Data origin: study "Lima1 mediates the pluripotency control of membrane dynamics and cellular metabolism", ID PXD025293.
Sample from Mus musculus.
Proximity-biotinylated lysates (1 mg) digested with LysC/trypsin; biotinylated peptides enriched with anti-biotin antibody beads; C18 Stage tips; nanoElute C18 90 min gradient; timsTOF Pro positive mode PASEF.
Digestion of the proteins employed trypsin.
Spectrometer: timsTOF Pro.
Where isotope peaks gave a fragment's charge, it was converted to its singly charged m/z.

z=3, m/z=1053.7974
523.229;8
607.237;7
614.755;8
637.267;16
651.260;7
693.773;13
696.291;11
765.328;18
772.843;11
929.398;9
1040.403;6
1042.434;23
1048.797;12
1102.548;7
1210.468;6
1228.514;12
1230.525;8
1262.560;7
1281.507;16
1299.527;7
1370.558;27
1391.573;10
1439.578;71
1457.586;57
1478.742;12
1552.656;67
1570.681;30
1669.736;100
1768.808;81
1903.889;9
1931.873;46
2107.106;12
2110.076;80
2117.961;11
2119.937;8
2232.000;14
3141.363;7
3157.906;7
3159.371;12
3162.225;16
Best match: TAHHC[Carbamidomethyl]GM[Oxidation]GTASTAASIVVYWNYQNSTC[Carbamidomethyl]R
Conf.: 98%
Modified residues: carbamidomethylation on C5, oxidation on M7 and carbamidomethylation on C27
Calculated monoisotopic mass: 3158.3757 Da
Mass error: -1.7 ppm
Matched intensity: 74%
Bonds covered: 14 of 27
Protein: Protease 1 (P15636)
Location: 259-286
Measured neutral mass: 3158.370 Da
Specificity: one end was not made by the enzyme
Order not fixed by the main ion series: T1-C5, G6-A10, S11-A13, S25-R28
Peak annotations: 523.23: y4+, 607.24: b5+, 637.27: y5+, 696.29: y10++, 765.33: y6+, 1040.40: b10+, 1042.43: y8+, 1210.47: b12-H2O+, 1228.51: y9+, 1281.51: b13-H2O+, 1299.53: b13+, 1370.56: b14+, 1391.57: y10+, 1439.58: b15-H2O+, 1457.59: b15+, 1552.66: b16-H2O+, 1570.68: b16+, 1669.74: b17+, 1768.81: b18+, 1931.87: b19+, 2117.96: b20+, 2232.00: b21+, 3159.37: parent+